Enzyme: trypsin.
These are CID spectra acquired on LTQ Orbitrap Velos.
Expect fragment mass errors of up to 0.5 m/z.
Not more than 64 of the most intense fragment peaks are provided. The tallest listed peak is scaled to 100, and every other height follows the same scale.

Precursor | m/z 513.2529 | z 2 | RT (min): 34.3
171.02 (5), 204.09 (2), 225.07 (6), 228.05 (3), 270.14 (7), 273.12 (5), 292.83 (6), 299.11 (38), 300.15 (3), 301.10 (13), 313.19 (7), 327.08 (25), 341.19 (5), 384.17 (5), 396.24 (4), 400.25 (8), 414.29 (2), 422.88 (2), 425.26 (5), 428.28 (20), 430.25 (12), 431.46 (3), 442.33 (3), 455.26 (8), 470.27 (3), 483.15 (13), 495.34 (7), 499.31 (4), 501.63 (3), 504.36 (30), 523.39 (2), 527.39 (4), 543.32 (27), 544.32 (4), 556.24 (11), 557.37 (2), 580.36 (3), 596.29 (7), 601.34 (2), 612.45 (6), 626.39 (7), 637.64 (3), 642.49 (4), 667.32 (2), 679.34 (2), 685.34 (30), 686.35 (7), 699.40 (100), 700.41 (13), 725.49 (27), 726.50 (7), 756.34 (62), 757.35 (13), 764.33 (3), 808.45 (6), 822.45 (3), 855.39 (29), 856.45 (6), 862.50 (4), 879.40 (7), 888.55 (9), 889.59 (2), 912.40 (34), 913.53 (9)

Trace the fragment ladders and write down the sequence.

Neutral mass 1024.491 Da (precursor m/z 513.2529, 2+).

y series from the C-terminal end, starting value H2O + H+ (19.018):
y(n) 425.26: +406.24 = an unassigned stretch
y(n) 556.24: +130.98 = M
y(n) 685.34: +129.10 = E
y(n) 756.34: +71.00 = A
y(n) 855.39: +99.05 = V
y(n) 912.40: +57.01 = G
Intact peptide (MH+) less the final y ion: 113.10 = L/I

b series, read from the N-terminus, starting from a proton (1.007):
b2 171.02: +170.01 = a gap that may be A + V, or G + L/I (this step gives no order)
b3 270.14: +99.12 = V
b4 341.19: +71.05 = A
b5 470.27: +129.08 = E
b6 601.34: +131.07 = M
b7 764.33: +162.99 = Y
b8 879.40: +115.07 = D
Delta (MH+ - H2O - last b): 128.09 = K/Q

The assignment is IGVAEMYDK, and calculation gives its mass as 1024.490 Da. The ladders do not distinguish L from I or K from Q.

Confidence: secure
Fragment ions:
b2: 171.02
b3: 270.14
a4: 313.19
b4: 341.19
y3: 425.26
y7^2: 428.28
b5: 470.27
parent-18^2: 504.36
y4: 556.24
y4 isotope: 557.37
b6: 601.34
y5-18: 667.32
y5: 685.34
y5 isotope: 686.35
y6: 756.34
y6 isotope: 757.35
b7: 764.33
y7: 855.39
y7 isotope: 856.45
b8: 879.40
y8: 912.40
y8 isotope: 913.53